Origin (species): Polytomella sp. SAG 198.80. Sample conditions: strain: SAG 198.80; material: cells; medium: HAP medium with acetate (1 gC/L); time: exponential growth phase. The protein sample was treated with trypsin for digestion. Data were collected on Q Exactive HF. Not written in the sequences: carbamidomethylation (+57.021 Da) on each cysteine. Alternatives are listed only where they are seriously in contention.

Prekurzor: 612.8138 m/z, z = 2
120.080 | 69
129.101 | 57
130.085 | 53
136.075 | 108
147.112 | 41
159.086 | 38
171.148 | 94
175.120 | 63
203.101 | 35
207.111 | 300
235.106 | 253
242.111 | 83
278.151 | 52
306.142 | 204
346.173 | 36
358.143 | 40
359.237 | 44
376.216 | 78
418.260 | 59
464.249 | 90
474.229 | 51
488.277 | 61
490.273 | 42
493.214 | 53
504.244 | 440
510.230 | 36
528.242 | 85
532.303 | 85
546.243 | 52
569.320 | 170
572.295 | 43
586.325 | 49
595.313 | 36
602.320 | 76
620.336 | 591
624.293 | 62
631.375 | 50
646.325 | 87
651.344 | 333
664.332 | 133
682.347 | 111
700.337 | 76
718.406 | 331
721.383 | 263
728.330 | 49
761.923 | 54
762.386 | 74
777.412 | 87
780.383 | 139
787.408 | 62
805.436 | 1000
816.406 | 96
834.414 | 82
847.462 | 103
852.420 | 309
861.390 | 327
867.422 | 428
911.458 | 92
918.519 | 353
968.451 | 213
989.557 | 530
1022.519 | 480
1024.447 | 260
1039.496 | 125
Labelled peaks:
m/z 147.112: y1
m/z 376.216: y3
m/z 620.336: y5
m/z 721.383: y6
m/z 852.420: y7
m/z 1022.519: y9
m/z 203.101: b2
m/z 504.244: b5
m/z 129.101: y1-H2O
m/z 130.085: y1-NH3
m/z 602.320: y5-H2O
m/z 834.414: y7-H2O
m/z 242.111: b3-H2O
m/z 346.173: internal-TPF
m/z 474.229: internal-PFTQ
m/z 120.080: imm. F
Call: TTGLMTPFTQK (0.99)
PTMs: none
Matched intensity: 28%
Bond coverage: 6 of 10
Protein: Uncharacterized protein (PPAR00522_LOCUS8951, A0A7S0UYQ6)
Protein positions: 119-129
Neutral mass: 1223.613 Da